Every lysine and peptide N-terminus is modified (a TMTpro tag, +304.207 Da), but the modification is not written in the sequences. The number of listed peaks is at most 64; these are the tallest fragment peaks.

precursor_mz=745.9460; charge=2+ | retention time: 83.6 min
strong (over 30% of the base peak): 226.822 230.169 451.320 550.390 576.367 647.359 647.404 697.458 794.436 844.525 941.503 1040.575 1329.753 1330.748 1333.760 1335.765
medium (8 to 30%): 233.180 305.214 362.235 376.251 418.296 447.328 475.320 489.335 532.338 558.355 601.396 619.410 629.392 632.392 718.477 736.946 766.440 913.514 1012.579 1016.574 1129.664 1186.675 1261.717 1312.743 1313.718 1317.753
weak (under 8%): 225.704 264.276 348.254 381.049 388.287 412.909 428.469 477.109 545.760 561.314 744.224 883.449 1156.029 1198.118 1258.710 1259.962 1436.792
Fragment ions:
y1 451.320
y2 550.390
y3 697.458
y4 844.525
y6 1016.574
y7 1129.664
b1 362.235
b2 475.320
b3 532.338
b5 794.436
b6 941.503
b7 1040.575
a2 447.328
a5 766.440
a6 913.514
a7 1012.579
precursor-H2O++ 736.946
whole tag 305.214
Top candidate: GLGDFFVK
Posterior probability: 99%
Monoisotopic mass: 1489.8790 Da
Precursor mass error: -1.0 ppm
Matched intensity: 35%
Bonds covered: 7 of 7
Observed mass: 1489.877 Da
Residues the ladder does not order: none

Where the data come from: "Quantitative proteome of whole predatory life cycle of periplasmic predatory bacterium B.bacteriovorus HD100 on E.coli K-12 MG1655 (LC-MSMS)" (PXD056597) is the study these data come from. Sample: Bdellovibrio bacteriovorus HD100. Experimental condition: strain: HD100 and K-12 MG1655; material: cell pellet; genotype: wild type; medium: Ca/HEPES buffer. The digestion used trypsin. Instrument used: Orbitrap Fusion Lumos.